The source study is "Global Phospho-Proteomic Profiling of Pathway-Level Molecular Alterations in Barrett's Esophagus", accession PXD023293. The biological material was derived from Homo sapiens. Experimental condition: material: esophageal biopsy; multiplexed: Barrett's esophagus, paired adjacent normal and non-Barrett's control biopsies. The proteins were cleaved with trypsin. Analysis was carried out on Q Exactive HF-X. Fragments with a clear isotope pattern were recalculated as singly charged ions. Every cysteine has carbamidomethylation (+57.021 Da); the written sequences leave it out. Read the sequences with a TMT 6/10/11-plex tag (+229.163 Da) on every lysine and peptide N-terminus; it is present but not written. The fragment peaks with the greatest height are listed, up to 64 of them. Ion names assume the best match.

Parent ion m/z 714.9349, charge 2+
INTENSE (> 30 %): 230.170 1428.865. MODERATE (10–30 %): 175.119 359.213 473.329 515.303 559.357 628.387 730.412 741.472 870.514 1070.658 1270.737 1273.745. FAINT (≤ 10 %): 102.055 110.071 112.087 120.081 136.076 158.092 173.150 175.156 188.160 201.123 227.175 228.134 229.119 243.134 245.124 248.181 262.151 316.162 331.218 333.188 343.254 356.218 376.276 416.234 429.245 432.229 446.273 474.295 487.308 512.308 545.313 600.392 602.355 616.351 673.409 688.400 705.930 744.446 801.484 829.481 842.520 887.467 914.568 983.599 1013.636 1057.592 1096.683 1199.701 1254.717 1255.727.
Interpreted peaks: y(1) at 175.119, y(2) at 262.151, y(3) at 333.188, y(4) at 446.273, y(5) at 559.357, y(6) at 688.400, y(7) at 801.484, y(8) at 914.568, y(9) at 1013.636, y(10) at 1070.658, b(1) at 359.213, b(2) at 416.234, b(3) at 515.303, b(4) at 628.387, b(5) at 741.472, b(6) at 870.514, b(7) at 983.599, b(8) at 1096.683, y(1)-NH3 at 158.092, y(2)-NH3 at 245.124, y(3)-NH3 at 316.162, y(4)-NH3 at 429.245, a(1) at 331.218, a(3) at 487.308, a(4) at 600.392, a(6) at 842.520, parent-H2O^2 at 705.930, parent at 1428.865, internal-IIE at 356.218, Imm-E at 102.055, Imm-R-NH3 at 112.087, whole tag at 230.170
Top hit: EGVIIEILASR 99%
Mods: only the fixed ones
Chemical formula: C61[13C]4H114N15[15N]O19
Theoretical neutral mass: 1427.8551 Da
Intensity explained: 67%